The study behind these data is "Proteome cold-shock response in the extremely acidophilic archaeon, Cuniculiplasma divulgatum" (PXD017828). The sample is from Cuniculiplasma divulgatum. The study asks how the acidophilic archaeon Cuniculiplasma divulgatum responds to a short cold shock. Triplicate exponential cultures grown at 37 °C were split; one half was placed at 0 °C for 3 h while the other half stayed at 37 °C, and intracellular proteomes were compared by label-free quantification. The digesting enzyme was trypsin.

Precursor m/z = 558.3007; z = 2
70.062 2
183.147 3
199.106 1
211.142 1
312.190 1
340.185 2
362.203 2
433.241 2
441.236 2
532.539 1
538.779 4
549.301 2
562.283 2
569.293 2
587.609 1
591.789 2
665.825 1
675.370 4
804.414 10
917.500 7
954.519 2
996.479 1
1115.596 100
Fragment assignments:
m/z 362.203: y3 +SQK
m/z 433.241: y4 +A
m/z 562.283: y5 +E
m/z 675.370: y6 +L
m/z 804.414: y7 +E
m/z 917.500: y8 +L
m/z 199.106: b2 +TP
m/z 312.190: b3 +L
m/z 441.236: b4 +E
m/z 549.301: p-18^2
m/z 1115.596: p
m/z 340.185: PLE internal
First choice: TPLELEASQK [secure, 99%]
Calculated monoisotopic mass: 1114.5870 Da | Error: -0.1 ppm | Matched intensity: 87% | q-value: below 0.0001 | Protein match: Succinate--CoA ligase [ADP-forming] subunit beta (sucC, A0A1N5VES4) | Position in protein: 222-231 | Species: Cuniculiplasma divulgatum | Order taken from the database: T1-P2, S8-K10